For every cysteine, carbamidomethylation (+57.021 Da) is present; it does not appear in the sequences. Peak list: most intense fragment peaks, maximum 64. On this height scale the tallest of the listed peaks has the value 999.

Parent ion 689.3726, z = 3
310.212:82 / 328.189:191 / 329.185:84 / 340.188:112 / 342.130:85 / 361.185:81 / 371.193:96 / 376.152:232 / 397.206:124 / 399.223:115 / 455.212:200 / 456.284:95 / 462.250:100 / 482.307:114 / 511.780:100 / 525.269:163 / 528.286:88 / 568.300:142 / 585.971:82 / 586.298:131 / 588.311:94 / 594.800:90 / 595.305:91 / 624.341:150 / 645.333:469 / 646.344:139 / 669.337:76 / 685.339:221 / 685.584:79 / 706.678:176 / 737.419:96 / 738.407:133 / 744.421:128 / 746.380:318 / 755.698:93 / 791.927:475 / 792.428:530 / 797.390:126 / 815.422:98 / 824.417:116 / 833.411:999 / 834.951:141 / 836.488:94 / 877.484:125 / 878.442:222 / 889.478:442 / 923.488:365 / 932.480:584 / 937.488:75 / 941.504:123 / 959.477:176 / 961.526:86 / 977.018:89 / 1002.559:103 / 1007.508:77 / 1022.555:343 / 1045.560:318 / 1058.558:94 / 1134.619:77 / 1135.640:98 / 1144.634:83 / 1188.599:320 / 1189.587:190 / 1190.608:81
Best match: LAEGLPALDKVGSPDLDLSR
Confidence in the match: 0.90
Mods: none
Formula: C90H152N24O31
Calculated mass: 2065.1055 Da
Precursor mass error: -4.6 ppm
Intensity explained: 20%
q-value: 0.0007
Protein: Iron ABC transporter, periplasmic iron-binding protein (MXAN_0770, Q1DE87)
Observed mass: 2065.096 Da
Residues the ladder does not order: E3-G4, P6-K10, G12-S13, P14-R20
Peak identities: 371.19 = b4 | 791.93 = y15++ | 792.43 = y15++ iso1 | 815.42 = y7 | 932.48 = y18-H2O++ | 937.49 = b19-H2O++ | 941.50 = y18++ | 959.48 = y9 | 977.02 = y19++ | 1058.56 = y10

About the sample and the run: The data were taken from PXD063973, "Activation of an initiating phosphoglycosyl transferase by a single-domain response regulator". The specimen is from Myxococcus xanthus DK 1622. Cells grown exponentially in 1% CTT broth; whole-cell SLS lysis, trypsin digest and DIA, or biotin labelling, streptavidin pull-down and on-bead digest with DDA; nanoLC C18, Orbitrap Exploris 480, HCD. Conditions of this sample: strain: DK1622 background; material: cells. The digestion used trypsin. Spectra were acquired by HCD fragmentation; the instrument was Orbitrap Exploris 480.